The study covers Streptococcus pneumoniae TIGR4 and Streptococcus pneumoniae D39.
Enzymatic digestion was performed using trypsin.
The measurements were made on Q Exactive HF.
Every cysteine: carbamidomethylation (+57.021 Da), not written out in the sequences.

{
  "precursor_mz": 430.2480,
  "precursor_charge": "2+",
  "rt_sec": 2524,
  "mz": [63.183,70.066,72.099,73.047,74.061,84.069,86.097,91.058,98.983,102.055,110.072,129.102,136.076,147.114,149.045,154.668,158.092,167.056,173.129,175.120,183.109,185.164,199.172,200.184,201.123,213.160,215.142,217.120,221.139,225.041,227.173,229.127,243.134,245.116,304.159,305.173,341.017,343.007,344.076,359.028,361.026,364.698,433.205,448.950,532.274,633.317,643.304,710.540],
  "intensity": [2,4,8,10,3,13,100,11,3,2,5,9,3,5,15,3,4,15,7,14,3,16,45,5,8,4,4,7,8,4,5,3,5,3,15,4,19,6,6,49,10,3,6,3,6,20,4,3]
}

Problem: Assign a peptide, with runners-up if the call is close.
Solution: LLTVEER
Reliability: confident

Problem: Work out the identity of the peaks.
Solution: immonium L/I = 86.10, y5 = 633.32, y2 = 304.16, y1 = 175.12, y3 = 433.21, y4 = 532.27, b2 = 227.17, y1-NH3 = 158.09, immonium T = 74.06, y6-H2O++ = 364.70, immonium E = 102.06

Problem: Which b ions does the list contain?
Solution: b2.

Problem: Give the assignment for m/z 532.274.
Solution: m/z 532.274 is assigned as y4, that is, the last 4 residues (VEER), charge 1+.